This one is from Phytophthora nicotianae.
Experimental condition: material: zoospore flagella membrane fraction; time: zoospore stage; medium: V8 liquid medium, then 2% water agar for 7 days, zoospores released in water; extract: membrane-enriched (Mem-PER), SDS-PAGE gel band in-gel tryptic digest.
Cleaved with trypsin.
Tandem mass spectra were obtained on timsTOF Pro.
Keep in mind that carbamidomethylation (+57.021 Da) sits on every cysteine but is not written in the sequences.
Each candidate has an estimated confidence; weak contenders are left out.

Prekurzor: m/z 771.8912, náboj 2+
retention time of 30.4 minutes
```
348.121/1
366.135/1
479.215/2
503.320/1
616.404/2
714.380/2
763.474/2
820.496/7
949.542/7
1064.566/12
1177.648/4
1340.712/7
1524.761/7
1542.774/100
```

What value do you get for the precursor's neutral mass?
1541.768 Da [(m/z − 1.00728) × 2].

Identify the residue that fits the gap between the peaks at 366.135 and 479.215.
The peaks are 113.080 apart, matching leucine or isoleucine (L/I) with residue mass 113.084.

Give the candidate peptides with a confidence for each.
DSYLDEGFILDKK
ID confidence: probable
Alternative assignments: DSYLDEGFLLDKK, unlikely

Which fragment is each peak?
| m/z | ion |
|---|---|
| 1542.774 | p |
| 1064.566 | y9 |
| 1340.712 | y11 |
| 949.542 | y8 |
| 820.496 | y7 |
| 1177.648 | y10 |
| 714.380 | y12²⁺ |
| 763.474 | y6 |
| 479.215 | b4 |
| 616.404 | y5 |
| 366.135 | b3 |
| 348.121 | b3-H2O |
| 503.320 | y4 |

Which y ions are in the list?
y4, y5, y6, y7, y8, y9, y10, y11 and y12.

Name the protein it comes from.
CCT-beta (L915_03037, W2HFA9), residues 224 to 236 (other genes whose proteins hold it: 3).